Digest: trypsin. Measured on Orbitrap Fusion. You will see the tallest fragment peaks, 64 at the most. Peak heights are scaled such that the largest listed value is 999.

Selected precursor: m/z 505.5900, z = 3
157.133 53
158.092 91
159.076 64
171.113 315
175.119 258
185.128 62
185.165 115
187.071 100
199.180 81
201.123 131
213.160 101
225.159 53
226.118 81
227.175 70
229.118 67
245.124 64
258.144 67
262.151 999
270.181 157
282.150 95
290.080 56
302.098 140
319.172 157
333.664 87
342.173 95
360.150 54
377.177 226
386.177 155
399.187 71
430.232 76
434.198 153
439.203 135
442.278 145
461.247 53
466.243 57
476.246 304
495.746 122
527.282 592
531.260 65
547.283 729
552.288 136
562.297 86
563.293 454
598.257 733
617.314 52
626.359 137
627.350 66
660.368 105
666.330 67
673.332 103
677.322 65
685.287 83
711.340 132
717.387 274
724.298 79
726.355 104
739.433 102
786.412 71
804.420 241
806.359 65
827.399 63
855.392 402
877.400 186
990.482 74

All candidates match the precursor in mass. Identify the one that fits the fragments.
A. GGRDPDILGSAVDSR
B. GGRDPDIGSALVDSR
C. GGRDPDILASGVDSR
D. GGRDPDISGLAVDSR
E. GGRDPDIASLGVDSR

D; GGRDPDISGLAVDSR. Matched fragment ions of the b and y series: 9 for A, 10 for B, 8 for C, 12 for D and 8 for E.

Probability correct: 99%
Explained peaks: {"157.133": "LA-CO internal", "158.092": "y1-NH3", "171.113": "GL internal", "175.119": "y1", "185.128": "LA internal", "201.123": "IS internal", "229.118": "DI internal", "245.124": "y2-NH3", "258.144": "ISG internal", "262.151": "y2", "360.150": "y3-NH3", "377.177": "y3", "386.177": "b4", "476.246": "y4", "547.283": "y5", "598.257": "b6", "660.368": "y6", "711.340": "b7", "717.387": "y7", "786.412": "y8-H2O", "804.420": "y8", "827.399": "a9", "855.392": "b9"}